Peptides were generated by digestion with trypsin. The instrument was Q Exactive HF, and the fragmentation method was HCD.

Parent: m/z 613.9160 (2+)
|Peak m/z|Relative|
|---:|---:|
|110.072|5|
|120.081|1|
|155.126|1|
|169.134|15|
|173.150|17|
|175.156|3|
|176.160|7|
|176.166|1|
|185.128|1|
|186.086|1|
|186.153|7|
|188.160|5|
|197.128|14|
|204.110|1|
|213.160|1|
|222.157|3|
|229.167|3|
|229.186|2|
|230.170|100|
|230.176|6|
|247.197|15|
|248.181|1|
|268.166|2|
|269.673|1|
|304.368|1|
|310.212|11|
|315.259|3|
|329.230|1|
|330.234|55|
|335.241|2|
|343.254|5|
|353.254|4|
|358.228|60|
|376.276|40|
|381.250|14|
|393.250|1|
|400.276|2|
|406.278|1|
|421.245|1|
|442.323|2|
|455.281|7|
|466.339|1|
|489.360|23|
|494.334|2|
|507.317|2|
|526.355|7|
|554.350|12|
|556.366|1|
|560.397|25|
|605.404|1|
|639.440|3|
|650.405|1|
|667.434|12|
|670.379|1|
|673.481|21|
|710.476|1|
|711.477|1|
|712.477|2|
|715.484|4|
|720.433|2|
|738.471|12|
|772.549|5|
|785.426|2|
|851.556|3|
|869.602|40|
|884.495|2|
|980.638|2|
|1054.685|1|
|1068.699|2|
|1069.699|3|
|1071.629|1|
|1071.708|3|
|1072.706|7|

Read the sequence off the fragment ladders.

The precursor ion (m/z 613.9160, charge 2+) has a neutral mass of 1225.817 Da.

y series from the C-terminal end, starting value H2O + H+ (19.018):
y1 376.276: +357.258 = K(+229.16)
y2 489.360: +113.084 = L/I
y3 560.397: +71.037 = A
y4 673.481: +113.084 = L/I
y5 772.549: +99.068 = V
y6 869.602: +97.053 = P
What remains between the final y ion and the whole peptide (MH+)? 357.22 = Q with the terminal +229.16

b ladder (N-terminus first), start = proton (1.007):
b1 358.228: +357.221 = Q with the terminal +229.16
b2 455.281: +97.053 = P
b3 554.350: +99.069 = V
b4 667.434: +113.084 = L/I
b5 738.471: +71.037 = A
b6 851.556: +113.085 = L/I
Step from the last b ion to MH+ less water: 357.26 = K(+229.16)

The match is the peptide [TMT6plex]-QPVLAIK[TMT6plex]. Its calculated mass is 1225.816 Da. These steps cannot tell L from I.

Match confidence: confident
What each peak is:
  169.134 int(PV-CO)
  185.128 int(LA)
  197.128 int(PV)
  213.160 int(VL)
  230.170 tag ion
  310.212 int(PVL)
  330.234 a1
  358.228 b1
  376.276 y1
  381.250 int(PVLA)
  455.281 b2
  489.360 y2
  494.334 int(PVLAI)
  526.355 a3
  554.350 b3
  560.397 y3
  605.404 p-NH3 2+
  639.440 a4
  650.405 b4-NH3
  667.434 b4
  673.481 y4
  710.476 a5
  738.471 b5
  772.549 y5
  851.556 b6
  869.602 y6